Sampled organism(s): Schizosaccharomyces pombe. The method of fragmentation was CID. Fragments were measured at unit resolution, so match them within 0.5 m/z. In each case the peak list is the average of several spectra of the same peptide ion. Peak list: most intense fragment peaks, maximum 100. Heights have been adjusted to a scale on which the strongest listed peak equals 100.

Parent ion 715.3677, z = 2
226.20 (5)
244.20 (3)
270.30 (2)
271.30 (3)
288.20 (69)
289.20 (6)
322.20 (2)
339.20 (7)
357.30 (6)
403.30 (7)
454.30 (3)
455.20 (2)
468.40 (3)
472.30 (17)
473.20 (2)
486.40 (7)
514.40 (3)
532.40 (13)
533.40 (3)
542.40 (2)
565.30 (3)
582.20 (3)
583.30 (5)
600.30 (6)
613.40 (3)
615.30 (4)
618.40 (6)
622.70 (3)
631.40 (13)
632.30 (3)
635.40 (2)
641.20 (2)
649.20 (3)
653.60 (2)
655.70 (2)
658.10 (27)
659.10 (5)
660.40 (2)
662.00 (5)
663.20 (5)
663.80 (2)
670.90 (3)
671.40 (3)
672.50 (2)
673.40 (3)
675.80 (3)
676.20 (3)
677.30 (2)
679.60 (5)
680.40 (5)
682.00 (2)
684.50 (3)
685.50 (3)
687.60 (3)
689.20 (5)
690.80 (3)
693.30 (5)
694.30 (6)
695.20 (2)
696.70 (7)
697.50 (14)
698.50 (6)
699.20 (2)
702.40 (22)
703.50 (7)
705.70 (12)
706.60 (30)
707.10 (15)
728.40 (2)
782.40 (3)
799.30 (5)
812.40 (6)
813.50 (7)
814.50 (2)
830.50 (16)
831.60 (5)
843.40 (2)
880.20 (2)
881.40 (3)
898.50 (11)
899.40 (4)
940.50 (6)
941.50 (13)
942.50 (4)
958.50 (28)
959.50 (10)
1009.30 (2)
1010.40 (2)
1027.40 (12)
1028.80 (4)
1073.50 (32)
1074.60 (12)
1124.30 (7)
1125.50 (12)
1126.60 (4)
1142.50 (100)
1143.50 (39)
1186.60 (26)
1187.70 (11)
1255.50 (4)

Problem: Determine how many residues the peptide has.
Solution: Length: 12 residues.

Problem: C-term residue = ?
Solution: Arginine, R.

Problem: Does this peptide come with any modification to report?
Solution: Nope.

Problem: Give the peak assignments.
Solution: y2 at 288.20 | y3 at 403.30 | y4 at 532.40 | y5 at 631.40 | y6 at 702.40 | y7 at 830.50 | y8 at 958.50 | y9 at 1073.50 | y10 at 1186.60 | y11(2+) at 658.10 | b2 at 244.20 | b3 at 357.30 | b4 at 472.30 | b5 at 600.30 | b6 at 728.40 | b8 at 898.50 | b9 at 1027.40 | b10 at 1142.50 | y5-H2O at 613.40 | y7-H2O at 812.40 | y8-H2O at 940.50 | y8-NH3 at 941.50 | b2-H2O at 226.20 | b3-H2O at 339.20 | b4-H2O at 454.30 | b5-NH3 at 583.30 | b7-NH3 at 782.40 | b8-NH3 at 881.40 | b10-NH3 at 1125.50 | precursor-H2O(2+) at 706.60 | b4 isotope at 473.20 | y4 isotope at 533.40 | y5 isotope at 632.30 | y6 isotope at 703.50 | y7 isotope at 831.60 | b8 isotope at 899.40 | y8-NH3 isotope at 942.50 | y8 isotope at 959.50 | y9 isotope at 1074.60 | b10-NH3 isotope at 1126.60 | b10 isotope at 1143.50 | y10 isotope at 1187.70

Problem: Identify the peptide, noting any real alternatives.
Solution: DKLDQQAVEDLR
ID confidence: 99%
Lower-ranked matches: n/a

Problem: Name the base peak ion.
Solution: You are looking at b10 at m/z 1142.50, which corresponds to the first 10 residues (DKLDQQAVED), charge 1+.

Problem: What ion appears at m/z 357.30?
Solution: m/z 357.30: b3, the first 3 residues (DKL), charge 1+.

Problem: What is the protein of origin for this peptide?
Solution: Iron-sulfur cluster biogenesis chaperone, mitochondrial (ssc1, P22774), residues 598 to 609.

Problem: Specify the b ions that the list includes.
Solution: b2, b3, b4, b5, b6, b8, b9 and b10.